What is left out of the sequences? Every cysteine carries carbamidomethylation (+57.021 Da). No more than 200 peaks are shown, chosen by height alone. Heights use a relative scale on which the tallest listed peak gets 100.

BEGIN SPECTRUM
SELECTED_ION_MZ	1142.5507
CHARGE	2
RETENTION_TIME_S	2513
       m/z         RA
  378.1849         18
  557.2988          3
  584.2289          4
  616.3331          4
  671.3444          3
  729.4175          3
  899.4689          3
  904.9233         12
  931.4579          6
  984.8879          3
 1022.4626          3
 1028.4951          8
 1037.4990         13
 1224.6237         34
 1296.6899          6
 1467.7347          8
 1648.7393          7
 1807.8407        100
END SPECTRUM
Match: MVFVPEDGNAPVELDVYDFK (highly likely, 90%)
Calculated mass: 2283.0769 Da; Error: +4.3 ppm; Cleavages seen: 5 of 19
Interpreted peaks: 378.1849 (b3), 584.2289 (internal-PEDGNA), 671.3444 (y5), 1028.4951 (y8), 1224.6237 (y10), 1807.8407 (y16)

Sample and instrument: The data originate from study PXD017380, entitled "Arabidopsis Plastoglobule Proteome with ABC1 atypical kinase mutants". Sample from Arabidopsis thaliana. Recorded for this sample: strain: Col-0; time: 2.5 weeks growth; medium: soil, 16 hour photoperiod. Proteins were digested with trypsin. The spectra were recorded on Q Exactive.